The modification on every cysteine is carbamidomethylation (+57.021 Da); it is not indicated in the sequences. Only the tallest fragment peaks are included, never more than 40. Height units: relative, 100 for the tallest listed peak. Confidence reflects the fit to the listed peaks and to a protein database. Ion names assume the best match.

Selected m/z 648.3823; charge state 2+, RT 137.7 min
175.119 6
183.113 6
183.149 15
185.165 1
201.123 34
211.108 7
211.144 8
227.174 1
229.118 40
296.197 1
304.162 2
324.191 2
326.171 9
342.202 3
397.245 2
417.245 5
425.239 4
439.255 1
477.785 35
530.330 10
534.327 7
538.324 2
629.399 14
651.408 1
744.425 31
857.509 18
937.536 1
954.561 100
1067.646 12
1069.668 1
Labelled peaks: 175.119 y1+ +R | 304.162 y2+ +E | 417.245 y3+ +L | 530.330 y4+ +L | 629.399 y5+ +V | 744.425 y6+ +D | 857.509 y7+ +L | 954.561 y8+ +P | 477.785 y8++ | 1067.646 y9+ +L | 534.327 y9++ | 229.118 b2+ +EV | 342.202 b3+ +L | 439.255 b4+ +P | 937.536 y8-NH3+ | 211.108 b2-H2O+ | 324.191 b3-H2O+ | 201.123 a2+ | 183.149 internal-LP-CO | 211.144 internal-LP | 227.174 internal-LL | 326.171 internal-PLD | 425.239 internal-PLDV | 538.324 internal-PLDVL | 651.408 internal-PLDVLL
Plausible peptides:
1. EVLPLDVLLER 99%
PTMs: none; Theoretical neutral mass: 1294.7497 Da; Precursor mass error: +0.3 ppm; Matched intensity: 97%; Backbone bonds with an ion: 9 of 10; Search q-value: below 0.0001; Protein match: Glutamate--tRNA ligase (gltX, O67271); Organism: Aquifex aeolicus; Observed mass: 1294.750 Da

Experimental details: Material from Aquifex aeolicus was analysed. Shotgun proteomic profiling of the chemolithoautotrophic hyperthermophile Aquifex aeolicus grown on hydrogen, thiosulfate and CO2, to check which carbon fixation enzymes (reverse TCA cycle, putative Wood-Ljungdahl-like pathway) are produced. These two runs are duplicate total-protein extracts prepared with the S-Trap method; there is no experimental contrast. Sample conditions: strain: VF5; material: cells; medium: SME mineral medium with thiosulfate under H2/CO2; time: late exponential phase; extract: total protein extract (5% SDS), S-Trap digestion. enzyme=trypsin. The peptide ions were fragmented by HCD; the mass spectrometer was Q Exactive.